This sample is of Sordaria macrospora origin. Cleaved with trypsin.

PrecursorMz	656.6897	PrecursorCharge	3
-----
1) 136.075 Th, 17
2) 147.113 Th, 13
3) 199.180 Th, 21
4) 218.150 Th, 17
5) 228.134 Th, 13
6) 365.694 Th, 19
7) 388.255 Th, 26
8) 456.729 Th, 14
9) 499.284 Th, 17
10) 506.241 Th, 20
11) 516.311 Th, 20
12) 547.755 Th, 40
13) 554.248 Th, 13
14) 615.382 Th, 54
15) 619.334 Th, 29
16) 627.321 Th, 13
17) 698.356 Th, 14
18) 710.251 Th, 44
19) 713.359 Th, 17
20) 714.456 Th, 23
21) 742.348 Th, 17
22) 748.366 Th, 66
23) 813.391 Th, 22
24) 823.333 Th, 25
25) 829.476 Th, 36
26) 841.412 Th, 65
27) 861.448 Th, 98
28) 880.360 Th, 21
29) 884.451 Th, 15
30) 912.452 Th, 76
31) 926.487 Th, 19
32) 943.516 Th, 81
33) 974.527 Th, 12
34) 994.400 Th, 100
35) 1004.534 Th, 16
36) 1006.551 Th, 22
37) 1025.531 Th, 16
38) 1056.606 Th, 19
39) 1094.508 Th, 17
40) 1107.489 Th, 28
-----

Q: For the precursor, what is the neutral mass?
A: 1967.047 Da, calculated as (m/z − 1.00728) × 3.

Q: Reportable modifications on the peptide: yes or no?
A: No, none.

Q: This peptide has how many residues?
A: Its length is 18 residues.

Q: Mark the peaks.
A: y1+ (147.113), y2+ (218.150), LN internal (228.134), y4+ (388.255), b8++ (456.729), y5-NH3+ (499.284), y5+ (516.311), y6+ (615.382), b6+ (713.359), y7+ (714.456), y8+ (829.476), b7+ (841.412), a8+ (884.451), b8+ (912.452), y9-NH3+ (926.487), y9+ (943.516), b9+ (1025.531), y10+ (1056.606)

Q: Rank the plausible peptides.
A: VDVRDQQALNDVVQGIAK
Probability: 99%

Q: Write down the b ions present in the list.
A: b6, b7, b8 and b9.